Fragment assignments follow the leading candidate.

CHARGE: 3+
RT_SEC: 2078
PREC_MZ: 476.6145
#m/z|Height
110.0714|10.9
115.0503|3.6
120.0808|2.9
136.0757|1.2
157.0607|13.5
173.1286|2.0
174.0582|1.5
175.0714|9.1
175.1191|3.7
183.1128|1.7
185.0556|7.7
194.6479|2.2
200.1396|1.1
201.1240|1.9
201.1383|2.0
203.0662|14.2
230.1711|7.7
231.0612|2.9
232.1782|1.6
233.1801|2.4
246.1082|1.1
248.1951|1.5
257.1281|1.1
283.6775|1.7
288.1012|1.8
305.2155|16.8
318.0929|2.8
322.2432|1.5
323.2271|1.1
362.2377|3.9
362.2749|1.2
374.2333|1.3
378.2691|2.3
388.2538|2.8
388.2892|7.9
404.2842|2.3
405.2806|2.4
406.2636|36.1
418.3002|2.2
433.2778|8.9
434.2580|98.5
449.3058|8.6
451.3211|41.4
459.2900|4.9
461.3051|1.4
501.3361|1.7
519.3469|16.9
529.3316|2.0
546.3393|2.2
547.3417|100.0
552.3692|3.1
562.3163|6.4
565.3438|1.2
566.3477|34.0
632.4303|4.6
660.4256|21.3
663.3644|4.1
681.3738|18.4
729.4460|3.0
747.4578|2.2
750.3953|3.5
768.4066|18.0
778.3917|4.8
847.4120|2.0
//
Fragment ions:
  451.3211 y1 +K[TMTpro]
  566.3477 y2 +D
  283.6775 y2 2+
  681.3738 y3 +D
  768.4066 y4 +S
  434.2580 b1 +[TMTpro]-E
  547.3417 b2 +I
  660.4256 b3 +L
  747.4578 b4 +S
  663.3644 y3-H2O
  750.3953 y4-H2O
  529.3316 b2-H2O
  729.4460 b4-H2O
  406.2636 a1
  519.3469 a2
  632.4303 a3
  173.1286 int(LS-CO)
  175.0714 int(SD-CO)
  183.1128 int(LS-H2O)
  185.0556 int(SD-H2O)
  201.1240 int(LS)
  203.0662 int(SD)
  231.0612 int(DD)
  318.0929 int(SDD)
  305.2155 tag ion
Best match: [TMTpro]-EILSDDK[TMTpro] (high)
Mods: a TMTpro tag on the N-terminus and a TMTpro tag on K7 | Elemental formula: C50[13C]14H108N10[15N]4O21 | Calculated mass: 1426.8165 Da | Backbone bonds with an ion: 6 of 6

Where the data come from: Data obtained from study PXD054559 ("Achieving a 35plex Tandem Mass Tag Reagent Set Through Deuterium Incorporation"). Sample species: Homo sapiens. The sample: material: cells. The sample was digested using trypsin. Dissociation method: HCD.